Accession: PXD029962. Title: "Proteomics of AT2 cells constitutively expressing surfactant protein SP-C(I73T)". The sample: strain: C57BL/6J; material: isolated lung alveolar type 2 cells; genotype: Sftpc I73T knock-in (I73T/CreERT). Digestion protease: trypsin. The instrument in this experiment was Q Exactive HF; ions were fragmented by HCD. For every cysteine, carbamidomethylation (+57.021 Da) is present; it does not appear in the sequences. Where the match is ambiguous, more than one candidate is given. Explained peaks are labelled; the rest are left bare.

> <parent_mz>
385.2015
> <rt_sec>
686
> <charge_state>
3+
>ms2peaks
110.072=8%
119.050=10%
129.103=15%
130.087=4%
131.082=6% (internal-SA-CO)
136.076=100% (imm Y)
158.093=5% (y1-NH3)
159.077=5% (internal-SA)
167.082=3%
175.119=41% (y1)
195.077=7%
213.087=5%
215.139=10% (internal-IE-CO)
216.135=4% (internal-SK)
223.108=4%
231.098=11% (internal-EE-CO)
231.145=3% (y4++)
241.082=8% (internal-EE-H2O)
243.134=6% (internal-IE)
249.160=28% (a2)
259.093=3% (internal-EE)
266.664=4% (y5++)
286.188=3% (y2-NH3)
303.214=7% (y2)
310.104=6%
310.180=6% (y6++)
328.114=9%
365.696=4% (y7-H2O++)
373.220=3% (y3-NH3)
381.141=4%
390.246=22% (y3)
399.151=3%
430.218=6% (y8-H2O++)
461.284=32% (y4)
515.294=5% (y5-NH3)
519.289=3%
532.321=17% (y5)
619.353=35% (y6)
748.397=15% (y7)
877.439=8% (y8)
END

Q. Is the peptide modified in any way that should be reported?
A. No reportable modification.

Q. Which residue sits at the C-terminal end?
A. Arginine (R)

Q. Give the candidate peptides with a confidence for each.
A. YIEESAASKR (firm)

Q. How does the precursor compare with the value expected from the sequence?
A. The calculated m/z is 385.1998, so the error is +4.5 ppm.

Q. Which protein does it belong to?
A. Mitochondrial proton/calcium exchanger protein (Letm1, Q9Z2I0), residues 597 to 606.